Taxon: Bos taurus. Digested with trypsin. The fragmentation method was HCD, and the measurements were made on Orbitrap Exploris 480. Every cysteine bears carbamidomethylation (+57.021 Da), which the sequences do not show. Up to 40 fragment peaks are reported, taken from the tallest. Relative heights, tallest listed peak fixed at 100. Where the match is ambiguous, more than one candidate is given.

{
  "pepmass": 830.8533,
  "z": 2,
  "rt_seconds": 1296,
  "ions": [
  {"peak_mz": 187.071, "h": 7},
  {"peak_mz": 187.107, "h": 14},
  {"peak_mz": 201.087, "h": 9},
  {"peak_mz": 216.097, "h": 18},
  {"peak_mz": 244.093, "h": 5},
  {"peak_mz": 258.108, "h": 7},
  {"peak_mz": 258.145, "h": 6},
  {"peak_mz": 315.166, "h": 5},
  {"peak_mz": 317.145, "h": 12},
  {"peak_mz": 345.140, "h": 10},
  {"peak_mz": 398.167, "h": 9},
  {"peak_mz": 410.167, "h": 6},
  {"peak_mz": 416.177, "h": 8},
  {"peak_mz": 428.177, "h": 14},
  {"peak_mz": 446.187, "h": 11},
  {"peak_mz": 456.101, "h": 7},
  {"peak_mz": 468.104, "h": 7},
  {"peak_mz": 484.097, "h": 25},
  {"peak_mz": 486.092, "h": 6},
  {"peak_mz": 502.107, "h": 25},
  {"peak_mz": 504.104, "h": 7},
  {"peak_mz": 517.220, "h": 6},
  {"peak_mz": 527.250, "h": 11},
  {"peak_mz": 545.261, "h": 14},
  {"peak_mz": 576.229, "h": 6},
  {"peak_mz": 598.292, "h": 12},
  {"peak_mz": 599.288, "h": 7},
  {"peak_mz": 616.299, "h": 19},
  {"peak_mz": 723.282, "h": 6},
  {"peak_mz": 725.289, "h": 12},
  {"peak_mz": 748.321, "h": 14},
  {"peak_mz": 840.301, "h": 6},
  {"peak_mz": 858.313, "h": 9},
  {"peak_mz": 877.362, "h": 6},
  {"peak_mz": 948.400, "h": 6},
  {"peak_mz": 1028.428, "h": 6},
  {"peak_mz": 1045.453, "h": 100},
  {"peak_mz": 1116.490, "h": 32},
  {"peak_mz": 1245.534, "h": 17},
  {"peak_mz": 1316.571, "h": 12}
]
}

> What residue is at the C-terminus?
S = serine.

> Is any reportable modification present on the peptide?
No, there is none to report.

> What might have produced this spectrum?
TGGEAEAPAEGENGERS
Reliability: very high

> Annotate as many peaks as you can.
y(10) 1045.453
y(11) 1116.490
b(3) 216.097
y(12) 1245.534
y(7) 748.321
y(13) 1316.571
a(4) 317.145
b(4) 345.140
internal EA 201.087
b(5)-H2O 398.167
b(5) 416.177
internal GEA 258.108
internal GE 187.071
y(8) 877.362
y(9) 948.400
y(10)-NH3 1028.428
internal EN 244.093

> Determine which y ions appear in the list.
y7, y8, y9, y10, y11, y12 and y13.

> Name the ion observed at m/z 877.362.
Peak m/z 877.362 -> y(8): the last 8 residues (EGENGERS), charge 1+.